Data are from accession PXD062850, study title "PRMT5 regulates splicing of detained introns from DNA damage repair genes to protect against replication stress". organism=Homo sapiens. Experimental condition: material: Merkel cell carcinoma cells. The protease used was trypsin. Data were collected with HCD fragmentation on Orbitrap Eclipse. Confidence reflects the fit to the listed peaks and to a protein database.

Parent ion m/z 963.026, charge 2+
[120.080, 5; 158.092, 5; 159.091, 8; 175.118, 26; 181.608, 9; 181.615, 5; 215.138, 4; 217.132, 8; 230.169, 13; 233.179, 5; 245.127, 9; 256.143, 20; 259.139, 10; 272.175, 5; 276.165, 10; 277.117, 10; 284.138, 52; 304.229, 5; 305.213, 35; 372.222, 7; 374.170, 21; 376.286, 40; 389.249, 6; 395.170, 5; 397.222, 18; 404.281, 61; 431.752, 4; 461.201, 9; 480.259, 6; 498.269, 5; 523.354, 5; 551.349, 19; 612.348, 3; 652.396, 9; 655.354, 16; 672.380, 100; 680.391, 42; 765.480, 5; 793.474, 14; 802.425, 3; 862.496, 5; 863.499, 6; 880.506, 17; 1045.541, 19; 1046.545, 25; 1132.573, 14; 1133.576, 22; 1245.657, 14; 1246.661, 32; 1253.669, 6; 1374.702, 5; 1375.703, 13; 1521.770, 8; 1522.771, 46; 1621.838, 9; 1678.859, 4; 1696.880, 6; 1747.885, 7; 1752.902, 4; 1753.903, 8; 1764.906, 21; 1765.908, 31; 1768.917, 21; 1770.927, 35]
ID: (+304.21)-VFEISPFEPWITR
Probability correct: 99%
Formula: C87[13C]7H138N18[15N]2O23
Source protein: NADH dehydrogenase [ubiquinone] 1 alpha subcomplex subunit 9, mitochondrial (NDUFA9, Q16795)
Residues: 304-316
Taxon: Homo sapiens
Neutral mass: 1924.037 Da
Annotated peaks:
imm F: 120.080
y1-NH3: 158.092
imm W: 159.091
y1: 175.118
internal IT: 215.138
internal PF-CO: 217.132
internal PF: 245.127
internal PW-CO: 256.143
y2-NH3: 259.139
y2: 276.165
internal FE: 277.117
internal PW: 284.138
intact tag: 305.213
y3-NH3: 372.222
internal PFE: 374.170
a1: 376.286
y3: 389.249
internal PWI: 397.222
b1: 404.281
internal SPFE: 461.201
internal PWIT: 498.269
a2: 523.354
b2: 551.349
a3: 652.396
y5-NH3: 655.354
y5: 672.380
b3: 680.391
a4: 765.480
b4: 793.474
b5-H2O: 862.496
b5: 880.506
y8: 1045.541
y9: 1132.573
y10: 1245.657
b8: 1253.669
y11: 1374.702
y12: 1521.770